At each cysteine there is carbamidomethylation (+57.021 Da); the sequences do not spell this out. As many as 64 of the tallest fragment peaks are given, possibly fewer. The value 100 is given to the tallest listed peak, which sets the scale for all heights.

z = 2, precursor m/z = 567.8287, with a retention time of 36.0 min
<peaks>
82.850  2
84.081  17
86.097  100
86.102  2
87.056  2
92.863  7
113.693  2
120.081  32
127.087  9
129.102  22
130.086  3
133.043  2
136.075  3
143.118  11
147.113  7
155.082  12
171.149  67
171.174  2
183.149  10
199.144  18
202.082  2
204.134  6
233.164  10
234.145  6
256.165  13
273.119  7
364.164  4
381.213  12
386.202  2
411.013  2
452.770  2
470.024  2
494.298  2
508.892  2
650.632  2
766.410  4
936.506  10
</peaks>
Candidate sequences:
* VVGINSAIFSK [99%]
Chemical formula: C52H87N13O15
Calculated mass: 1133.6445 Da
Precursor mass error: -1.4 ppm
Cleavages seen: 7 of 10
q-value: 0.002
Measured neutral mass: 1133.643 Da
Matched peaks: imm K-NH3 (84.081), imm L/I (86.097), imm N (87.056), imm F (120.081), y1-H2O (129.102), y1-NH3 (130.086), y1 (147.113), a2 (171.149), b2 (199.144), internal NS (202.082), y2 (234.145), b3 (256.165), internal NSA (273.119), y3 (381.213), internal INSA (386.202), y4 (494.298), y7 (766.410), y9 (936.506)

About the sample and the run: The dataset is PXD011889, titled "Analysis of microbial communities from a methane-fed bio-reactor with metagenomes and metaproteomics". The proteins were cleaved with trypsin. Mass spectrometer: Q Exactive Plus. Fragmentation method: HCD.